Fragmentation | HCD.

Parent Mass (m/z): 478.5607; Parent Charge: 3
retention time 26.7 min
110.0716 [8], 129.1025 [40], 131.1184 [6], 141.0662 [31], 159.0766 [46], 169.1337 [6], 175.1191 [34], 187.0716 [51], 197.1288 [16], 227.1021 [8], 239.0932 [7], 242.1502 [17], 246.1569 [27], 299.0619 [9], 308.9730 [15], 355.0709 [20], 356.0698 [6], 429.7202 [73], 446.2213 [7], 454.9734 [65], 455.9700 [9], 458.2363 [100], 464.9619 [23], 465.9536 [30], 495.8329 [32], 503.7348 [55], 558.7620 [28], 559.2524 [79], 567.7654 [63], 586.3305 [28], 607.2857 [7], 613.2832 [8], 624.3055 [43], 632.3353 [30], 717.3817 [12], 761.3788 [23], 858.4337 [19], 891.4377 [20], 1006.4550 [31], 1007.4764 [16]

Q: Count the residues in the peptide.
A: Length: 13 residues.

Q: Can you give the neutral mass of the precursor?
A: Multiplying (m/z − 1.00728) by 3 gives a neutral mass of 1432.660 Da.

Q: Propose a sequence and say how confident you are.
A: GEIQDSSMKPADR
Assignment confidence: very strong, 99%

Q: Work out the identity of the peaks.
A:
a2	159.0766
y1	175.1191
b2	187.0716
IQ internal	242.1502
y8 2+	446.2213
y4	458.2363
y9 2+	503.7348
y10-H2O 2+	558.7620
y10-NH3 2+	559.2524
y10 2+	567.7654
y5	586.3305
y11 2+	624.3055
y8	891.4377
y9	1006.4550

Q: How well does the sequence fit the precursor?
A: m/z (calc) = 478.5612; error = -1.0 ppm.

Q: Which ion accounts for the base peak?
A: Identity of m/z 458.2363: y4 - the last 4 residues (PADR), charge 1+.

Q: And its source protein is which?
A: Holliday junction recognition protein (HJURP, Q8NCD3), residues 77 to 89.